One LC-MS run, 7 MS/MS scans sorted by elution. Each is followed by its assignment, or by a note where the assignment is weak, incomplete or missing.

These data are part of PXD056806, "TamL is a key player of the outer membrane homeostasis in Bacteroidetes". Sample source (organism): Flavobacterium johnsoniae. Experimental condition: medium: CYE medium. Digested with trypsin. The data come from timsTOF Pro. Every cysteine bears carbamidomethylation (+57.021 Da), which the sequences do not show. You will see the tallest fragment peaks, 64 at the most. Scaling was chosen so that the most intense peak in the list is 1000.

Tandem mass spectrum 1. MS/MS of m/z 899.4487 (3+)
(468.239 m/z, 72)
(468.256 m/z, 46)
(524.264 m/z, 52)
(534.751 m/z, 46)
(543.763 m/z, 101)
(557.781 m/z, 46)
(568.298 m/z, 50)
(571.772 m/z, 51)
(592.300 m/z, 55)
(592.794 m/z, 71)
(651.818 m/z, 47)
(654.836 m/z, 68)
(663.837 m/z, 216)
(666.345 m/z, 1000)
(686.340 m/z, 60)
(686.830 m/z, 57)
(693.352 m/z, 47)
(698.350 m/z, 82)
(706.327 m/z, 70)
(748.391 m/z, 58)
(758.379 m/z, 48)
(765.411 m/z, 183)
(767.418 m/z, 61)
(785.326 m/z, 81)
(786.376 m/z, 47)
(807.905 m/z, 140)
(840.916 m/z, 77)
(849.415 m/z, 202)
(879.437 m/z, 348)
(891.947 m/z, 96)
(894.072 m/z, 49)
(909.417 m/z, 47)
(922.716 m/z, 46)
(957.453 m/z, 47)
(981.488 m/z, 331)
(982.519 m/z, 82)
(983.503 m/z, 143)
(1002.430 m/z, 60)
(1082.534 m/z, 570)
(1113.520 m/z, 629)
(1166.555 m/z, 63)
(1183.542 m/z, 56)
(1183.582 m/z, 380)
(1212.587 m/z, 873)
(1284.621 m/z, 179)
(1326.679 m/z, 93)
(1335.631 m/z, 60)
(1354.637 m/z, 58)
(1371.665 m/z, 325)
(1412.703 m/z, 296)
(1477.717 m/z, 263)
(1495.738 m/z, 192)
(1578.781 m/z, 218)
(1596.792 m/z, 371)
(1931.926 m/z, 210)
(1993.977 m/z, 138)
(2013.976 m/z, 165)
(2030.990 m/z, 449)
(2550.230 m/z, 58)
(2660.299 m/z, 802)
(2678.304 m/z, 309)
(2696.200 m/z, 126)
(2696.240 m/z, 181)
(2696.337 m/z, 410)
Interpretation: NT(-h2o)ITKTDADGNVISTTTTDVPTSFSK
Certainty: 10%
Close rivals: NTIT(-h2o)KTDADGNVISTTTTDVPTSFSK [10%]; NTITKT(-h2o)DADGNVISTTTTDVPTSFSK [10%]
The site of the modification is ambiguous.
Marked peaks (best match): 666.345 = y6, 1212.587 = b12, 1113.520 = b11, 1082.534 = y10, 2030.990 = b20, 2696.337 = precursor, 1183.582 = y11, 1596.792 = b16-H2O, 981.488 = y9, 1371.665 = y13, 1412.703 = b14, 1931.926 = b19, 849.415 = b17-H2O^2, 1495.738 = b15-H2O, 765.411 = y7, 1284.621 = y12, 2013.976 = b20-NH3, 807.905 = b16^2, 698.350 = b14-NH3^2, 840.916 = y16-NH3^2, 468.239 = y4, 654.836 = b13-NH3^2, 1166.555 = y11-NH3, 686.340 = y13^2, 748.391 = y7-NH3, 2550.230 = b25, 1354.637 = y13-NH3, 592.300 = y11^2, 957.453 = b19-H2O^2

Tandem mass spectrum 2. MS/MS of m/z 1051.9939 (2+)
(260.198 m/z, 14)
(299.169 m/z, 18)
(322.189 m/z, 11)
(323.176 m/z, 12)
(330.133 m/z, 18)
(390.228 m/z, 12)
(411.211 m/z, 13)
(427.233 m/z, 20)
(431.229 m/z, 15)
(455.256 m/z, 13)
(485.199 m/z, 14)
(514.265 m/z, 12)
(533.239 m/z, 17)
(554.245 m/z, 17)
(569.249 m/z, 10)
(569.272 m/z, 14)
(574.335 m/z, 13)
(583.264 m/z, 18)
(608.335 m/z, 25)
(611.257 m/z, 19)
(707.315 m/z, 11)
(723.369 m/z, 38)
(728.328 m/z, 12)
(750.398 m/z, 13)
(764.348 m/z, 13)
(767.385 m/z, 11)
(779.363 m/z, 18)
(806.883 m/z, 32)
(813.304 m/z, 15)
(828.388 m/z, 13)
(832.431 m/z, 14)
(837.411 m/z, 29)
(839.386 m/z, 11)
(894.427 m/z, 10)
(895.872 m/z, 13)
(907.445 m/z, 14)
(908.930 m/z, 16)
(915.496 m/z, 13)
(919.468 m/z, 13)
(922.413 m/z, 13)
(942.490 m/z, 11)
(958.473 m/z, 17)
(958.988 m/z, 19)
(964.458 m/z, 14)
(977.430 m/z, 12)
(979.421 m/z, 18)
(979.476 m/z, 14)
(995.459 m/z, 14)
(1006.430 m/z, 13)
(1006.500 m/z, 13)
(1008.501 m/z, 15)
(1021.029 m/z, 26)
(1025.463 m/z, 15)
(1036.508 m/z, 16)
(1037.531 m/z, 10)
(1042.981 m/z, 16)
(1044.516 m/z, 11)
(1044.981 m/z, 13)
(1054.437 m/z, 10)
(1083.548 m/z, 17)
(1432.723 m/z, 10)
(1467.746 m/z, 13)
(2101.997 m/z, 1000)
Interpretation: FGGEVM(ox)SLTQAQNDAFGVSK isolated at M+1
Certainty: 80%
Marked peaks: 723.369 = y7, 806.883 = y15^2, 837.411 = y8, 608.335 = y6, 1042.981 = precursor-NH3^2, 1036.508 = y10, 390.228 = y4

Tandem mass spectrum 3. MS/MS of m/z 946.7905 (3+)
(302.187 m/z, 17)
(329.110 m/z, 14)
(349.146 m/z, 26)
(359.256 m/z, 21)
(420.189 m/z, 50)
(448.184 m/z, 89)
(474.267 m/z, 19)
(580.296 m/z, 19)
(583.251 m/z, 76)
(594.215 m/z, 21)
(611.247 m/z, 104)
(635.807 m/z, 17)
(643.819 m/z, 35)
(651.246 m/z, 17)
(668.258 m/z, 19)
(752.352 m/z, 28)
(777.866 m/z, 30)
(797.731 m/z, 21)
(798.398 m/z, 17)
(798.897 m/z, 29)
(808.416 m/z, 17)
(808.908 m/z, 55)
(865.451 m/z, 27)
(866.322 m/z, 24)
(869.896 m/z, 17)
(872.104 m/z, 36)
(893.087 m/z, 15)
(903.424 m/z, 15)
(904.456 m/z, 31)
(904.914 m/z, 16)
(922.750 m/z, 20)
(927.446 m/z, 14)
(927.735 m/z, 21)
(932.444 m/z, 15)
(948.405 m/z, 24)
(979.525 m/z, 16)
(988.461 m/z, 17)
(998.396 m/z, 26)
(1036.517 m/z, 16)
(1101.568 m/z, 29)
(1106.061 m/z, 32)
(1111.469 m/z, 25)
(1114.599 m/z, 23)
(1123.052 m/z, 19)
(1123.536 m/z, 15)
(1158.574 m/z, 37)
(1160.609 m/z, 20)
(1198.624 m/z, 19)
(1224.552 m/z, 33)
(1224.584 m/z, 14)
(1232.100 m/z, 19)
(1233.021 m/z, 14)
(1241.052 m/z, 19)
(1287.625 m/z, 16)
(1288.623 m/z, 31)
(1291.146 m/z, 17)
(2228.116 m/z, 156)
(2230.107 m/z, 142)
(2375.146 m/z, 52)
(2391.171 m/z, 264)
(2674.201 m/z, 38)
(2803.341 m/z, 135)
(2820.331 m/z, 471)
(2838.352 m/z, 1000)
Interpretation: FDNAYGTNDLILNTQGNTT(-h2o)SNNEVLK
Certainty: 10%
Close rivals: FDNAYGTNDLILNTQGNT(-h2o)TSNNEVLK [10%]; FDNAYGTNDLILNTQGNTTS(-h2o)NNEVLK [10%]
The site of the modification is ambiguous.
Marked peaks (best match): 2838.352 = precursor, 2391.171 = y22, 2228.116 = y21, 611.247 = b5, 448.184 = b4, 583.251 = a5, 420.189 = a4, 2674.201 = b25-H2O, 1158.574 = y11, 643.819 = y12^2, 1224.552 = b11, 1106.061 = y21-NH3^2, 1288.623 = y24^2, 1101.568 = y10, 798.897 = y15-H2O^2, 998.396 = b9, 349.146 = a3, 1111.469 = b10, 866.322 = b8-NH3, 594.215 = b5-NH3, 668.258 = b6, 651.246 = b6-NH3

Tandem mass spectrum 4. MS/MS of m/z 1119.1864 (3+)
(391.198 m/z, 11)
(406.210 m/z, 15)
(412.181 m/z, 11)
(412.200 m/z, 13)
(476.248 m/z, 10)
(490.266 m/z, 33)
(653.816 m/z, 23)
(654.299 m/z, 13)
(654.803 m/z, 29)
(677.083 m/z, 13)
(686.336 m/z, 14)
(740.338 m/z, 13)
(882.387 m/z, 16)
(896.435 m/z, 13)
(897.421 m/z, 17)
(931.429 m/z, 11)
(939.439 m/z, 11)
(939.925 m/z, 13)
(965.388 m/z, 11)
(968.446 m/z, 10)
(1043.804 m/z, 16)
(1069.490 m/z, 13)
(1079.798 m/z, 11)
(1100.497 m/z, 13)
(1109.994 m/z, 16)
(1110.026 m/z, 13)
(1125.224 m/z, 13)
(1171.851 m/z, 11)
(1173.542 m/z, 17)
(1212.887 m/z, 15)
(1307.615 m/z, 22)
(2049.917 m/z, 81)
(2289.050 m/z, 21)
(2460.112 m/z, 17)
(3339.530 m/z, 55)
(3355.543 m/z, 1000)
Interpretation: LNYVN(deam)QNYKDYSQFVGDPAAGNPNNFYGGK
Certainty: 15%
Close rivals: LNYVNQN(deam)YKDYSQFVGDPAAGNPNNFYGGK [15%]; LNYVNQNYKDYSQ(deam)FVGDPAAGNPNNFYGGK [15%]; LNYVNQ(deam)NYKDYSQFVGDPAAGNPNNFYGGK [10%]
The site of the modification is ambiguous.
Marked peaks (best match): 3355.543 = precursor, 2049.917 = b17, 490.266 = b4, 653.816 = y13^2, 2289.050 = b20, 1173.542 = b21^2, 2460.112 = b22, 406.210 = y4-H2O, 896.435 = y8, 1100.497 = b19-H2O^2, 391.198 = b3, 939.439 = b15^2

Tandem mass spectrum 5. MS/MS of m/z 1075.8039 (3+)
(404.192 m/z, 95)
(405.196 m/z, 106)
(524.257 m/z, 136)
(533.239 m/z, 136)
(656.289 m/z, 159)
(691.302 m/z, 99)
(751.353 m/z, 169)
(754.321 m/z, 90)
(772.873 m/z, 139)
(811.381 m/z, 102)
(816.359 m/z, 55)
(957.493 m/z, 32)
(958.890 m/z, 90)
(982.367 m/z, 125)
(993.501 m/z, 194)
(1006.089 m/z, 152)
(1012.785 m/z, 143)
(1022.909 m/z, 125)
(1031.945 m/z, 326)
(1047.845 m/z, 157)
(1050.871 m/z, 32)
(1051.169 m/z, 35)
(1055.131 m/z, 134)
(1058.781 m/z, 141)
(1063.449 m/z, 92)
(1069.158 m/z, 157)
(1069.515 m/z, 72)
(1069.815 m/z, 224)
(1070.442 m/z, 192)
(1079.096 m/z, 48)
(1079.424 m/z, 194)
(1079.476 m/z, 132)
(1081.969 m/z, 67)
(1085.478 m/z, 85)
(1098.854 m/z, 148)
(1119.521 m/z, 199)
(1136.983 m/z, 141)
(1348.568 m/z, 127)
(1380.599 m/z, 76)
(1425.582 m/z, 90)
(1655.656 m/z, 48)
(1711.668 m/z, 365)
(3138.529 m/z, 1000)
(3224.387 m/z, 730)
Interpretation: VLNMVHQMDLEGFGNCTN(deam)TGACEIECPK
Certainty: 65%
Close rivals: VLNMVHQMDLEGFGN(deam)CTNTGACEIECPK [20%]
The site of the modification is ambiguous.
Source protein: Succinate dehydrogenase / fumarate reductase iron-sulfur subunit (SAMN05444388_109144, A0A1M6NXJ4)
Marked peaks (best match): 1711.668 = y15, 1070.442 = y19-H2O^2, 1136.983 = y20^2, 533.239 = y4, 1022.909 = y18^2, 404.192 = y3, 1063.449 = y9, 1380.599 = y12, 1081.969 = b19^2

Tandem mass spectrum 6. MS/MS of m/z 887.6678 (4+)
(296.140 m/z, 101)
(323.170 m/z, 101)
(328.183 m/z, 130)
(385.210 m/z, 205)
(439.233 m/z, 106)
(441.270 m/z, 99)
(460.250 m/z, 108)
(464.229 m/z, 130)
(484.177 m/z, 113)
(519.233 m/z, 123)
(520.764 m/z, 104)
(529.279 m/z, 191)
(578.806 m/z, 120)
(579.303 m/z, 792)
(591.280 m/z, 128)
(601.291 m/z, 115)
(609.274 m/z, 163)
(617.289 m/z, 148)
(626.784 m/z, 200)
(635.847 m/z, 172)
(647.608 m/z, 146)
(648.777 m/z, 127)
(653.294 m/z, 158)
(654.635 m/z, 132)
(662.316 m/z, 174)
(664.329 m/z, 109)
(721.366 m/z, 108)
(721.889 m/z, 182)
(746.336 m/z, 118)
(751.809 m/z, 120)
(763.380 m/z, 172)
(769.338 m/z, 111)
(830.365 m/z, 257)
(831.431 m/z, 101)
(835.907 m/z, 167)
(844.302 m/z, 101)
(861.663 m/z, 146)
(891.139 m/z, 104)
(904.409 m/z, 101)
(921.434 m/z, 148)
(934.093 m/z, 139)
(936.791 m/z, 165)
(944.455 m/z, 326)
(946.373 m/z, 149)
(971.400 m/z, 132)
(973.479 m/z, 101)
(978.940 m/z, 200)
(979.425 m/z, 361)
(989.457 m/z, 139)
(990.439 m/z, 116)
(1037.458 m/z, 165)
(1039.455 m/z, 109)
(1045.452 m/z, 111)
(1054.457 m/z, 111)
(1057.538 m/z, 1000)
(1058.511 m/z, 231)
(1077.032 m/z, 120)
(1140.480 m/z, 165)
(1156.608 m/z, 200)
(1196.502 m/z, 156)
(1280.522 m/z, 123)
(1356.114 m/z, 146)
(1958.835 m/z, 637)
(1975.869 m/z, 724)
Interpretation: AIGQSNEMLIVIDGMPINN(deam)GNNTNDGTTAQSSGGR
Certainty: 20%
Close rivals: AIGQSNEMLIVIDGMPINNGNN(deam)TNDGTTAQSSGGR [10%]; AIGQSNEMLIVIDGMPINNGNNTN(deam)DGTTAQSSGGR [10%]; AIGQSNEMLIVIDGMPINNGN(deam)NTNDGTTAQSSGGR [10%]
The site of the modification is ambiguous.
Marked peaks (best match): 1057.538 = b10, 1975.869 = y20, 1958.835 = y20-NH3, 979.425 = y20-H2O^2, 944.455 = b9, 385.210 = int(VIDG), 1156.608 = b11, 662.316 = y7, 763.380 = y8, 1196.502 = y24^2, 921.434 = y10, 591.280 = y6, 746.336 = y8-NH3, 1045.452 = y21-NH3^2, 439.233 = b5-H2O, 904.409 = y10-NH3, 441.270 = int(IVID)

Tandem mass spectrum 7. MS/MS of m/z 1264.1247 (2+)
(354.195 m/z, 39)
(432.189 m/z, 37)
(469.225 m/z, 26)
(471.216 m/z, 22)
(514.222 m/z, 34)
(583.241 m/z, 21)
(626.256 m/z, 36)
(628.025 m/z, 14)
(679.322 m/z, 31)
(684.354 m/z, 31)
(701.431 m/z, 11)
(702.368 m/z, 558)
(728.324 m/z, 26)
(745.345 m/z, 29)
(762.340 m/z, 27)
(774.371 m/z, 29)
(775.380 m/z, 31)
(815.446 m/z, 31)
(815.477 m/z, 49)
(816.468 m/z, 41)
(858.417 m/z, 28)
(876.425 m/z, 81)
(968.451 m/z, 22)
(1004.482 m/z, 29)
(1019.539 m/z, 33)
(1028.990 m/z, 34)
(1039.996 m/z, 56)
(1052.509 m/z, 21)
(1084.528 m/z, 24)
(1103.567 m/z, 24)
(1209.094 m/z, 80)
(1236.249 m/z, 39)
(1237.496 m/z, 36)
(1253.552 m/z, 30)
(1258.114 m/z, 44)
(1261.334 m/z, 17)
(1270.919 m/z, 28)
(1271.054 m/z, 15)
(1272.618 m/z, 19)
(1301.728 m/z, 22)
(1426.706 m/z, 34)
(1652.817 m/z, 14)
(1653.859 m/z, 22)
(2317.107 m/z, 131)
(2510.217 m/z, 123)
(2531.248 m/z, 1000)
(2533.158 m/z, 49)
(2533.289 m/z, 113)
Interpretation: LPNGSGTFTQVYQN(deam)GFLPEIESK
Certainty: 65%
Close rivals: LPNGSGTFTQ(deam)VYQNGFLPEIESK [15%]; LPNGSGTFTQVYQ(deam)NGFLPEIESK [10%]
The site of the modification is ambiguous.
Source protein: Iron complex outermembrane recepter protein (SAMN05444388_101451, A0A1M5GK54)
Marked peaks (best match): 702.368 = y6, 2317.107 = y21, 514.222 = int(PNGSGT), 1019.539 = y9, 684.354 = y6-H2O, 815.446 = y7, 774.371 = b8, 1084.528 = b11-H2O, 1652.817 = y14